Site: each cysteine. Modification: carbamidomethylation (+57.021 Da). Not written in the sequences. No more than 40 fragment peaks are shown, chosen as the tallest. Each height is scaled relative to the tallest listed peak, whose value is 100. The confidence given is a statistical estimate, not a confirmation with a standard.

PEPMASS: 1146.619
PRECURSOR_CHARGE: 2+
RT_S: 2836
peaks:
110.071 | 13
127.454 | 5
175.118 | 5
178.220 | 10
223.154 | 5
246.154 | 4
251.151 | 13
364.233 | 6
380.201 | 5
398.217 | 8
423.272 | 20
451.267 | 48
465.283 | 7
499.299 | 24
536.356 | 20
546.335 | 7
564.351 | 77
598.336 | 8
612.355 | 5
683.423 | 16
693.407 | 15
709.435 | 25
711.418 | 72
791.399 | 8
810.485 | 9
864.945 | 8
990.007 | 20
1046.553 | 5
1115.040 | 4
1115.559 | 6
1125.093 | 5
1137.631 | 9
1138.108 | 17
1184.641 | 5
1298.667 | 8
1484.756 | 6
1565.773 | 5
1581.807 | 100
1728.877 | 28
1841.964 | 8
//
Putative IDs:
1. VTLHLFPGENCTLTPLPGVAR (prob. 99%)
Elemental formula: C103H166N28O29S | Calculated mass: 2291.2096 Da | Matched intensity: 92% | Measured neutral mass: 2291.223 Da
Peak labels: {"175.118": "y1", "246.154": "y2", "499.299": "y5", "709.435": "y7", "810.485": "y8", "1184.641": "y11", "1298.667": "y12", "1484.756": "y14", "1581.807": "y15", "791.399": "y15²⁺", "1728.877": "y16", "864.945": "y16²⁺", "1841.964": "y17", "990.007": "y18²⁺", "1046.553": "y19²⁺", "451.267": "b4", "564.351": "b5", "711.418": "b6", "546.335": "b5-H2O", "693.407": "b6-H2O", "1565.773": "b14-H2O", "423.272": "a4", "536.356": "a5", "683.423": "a6", "1138.108": "p-NH3²⁺", "223.154": "internal-LH-CO", "251.151": "internal-LH", "364.233": "internal-LHL", "398.217": "internal-HLF", "465.283": "internal-TLHL", "110.071": "imm(H)"}

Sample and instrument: Experimental condition: run type: standard; material: synthetic tryptic peptide pool. The mass spectrometer used was Orbitrap Fusion ETD, with HCD as the fragmentation method. Material: synthetic peptides.